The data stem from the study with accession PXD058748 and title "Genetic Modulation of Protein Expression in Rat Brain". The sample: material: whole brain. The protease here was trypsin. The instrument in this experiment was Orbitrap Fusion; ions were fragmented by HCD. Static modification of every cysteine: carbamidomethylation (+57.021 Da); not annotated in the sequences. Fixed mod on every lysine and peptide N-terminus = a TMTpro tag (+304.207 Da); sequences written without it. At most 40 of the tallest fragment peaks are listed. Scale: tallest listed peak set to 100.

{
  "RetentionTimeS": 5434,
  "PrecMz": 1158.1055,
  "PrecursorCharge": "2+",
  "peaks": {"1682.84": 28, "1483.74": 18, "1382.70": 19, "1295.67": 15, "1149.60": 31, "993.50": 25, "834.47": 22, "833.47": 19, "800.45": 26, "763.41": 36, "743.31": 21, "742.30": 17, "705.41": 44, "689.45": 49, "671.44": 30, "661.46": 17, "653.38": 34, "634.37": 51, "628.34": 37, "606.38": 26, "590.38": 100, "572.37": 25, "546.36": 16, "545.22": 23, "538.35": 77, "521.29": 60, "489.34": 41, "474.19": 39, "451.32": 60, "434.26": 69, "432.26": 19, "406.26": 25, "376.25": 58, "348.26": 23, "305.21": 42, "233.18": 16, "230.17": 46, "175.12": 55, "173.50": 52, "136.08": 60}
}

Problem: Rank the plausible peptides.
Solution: ESLAQTSSTITESLMGISR
Conf.: secure

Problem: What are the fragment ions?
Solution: 175.12 y1 | 305.21 whole tag | 406.26 a1 | 432.26 y4 | 434.26 b1 | 521.29 b2 | 606.38 a3 | 634.37 b3 | 705.41 b4 | 763.41 y7 | 833.47 b5 | 993.50 y9 | 1149.60 precursor-NH3(2+)

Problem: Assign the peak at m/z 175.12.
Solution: m/z 175.12 is identified as y1, representing the last residue (R), charge 1+.

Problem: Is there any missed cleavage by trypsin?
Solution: No, none.

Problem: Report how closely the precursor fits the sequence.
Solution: The error is -2.0 ppm, given a calculated m/z of 1158.1078.

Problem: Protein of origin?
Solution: Vesicle transport protein SEC20 (Bnip1, Q8VHI8), residues 129 to 147; the same sequence is also encoded elsewhere (other genes: 1).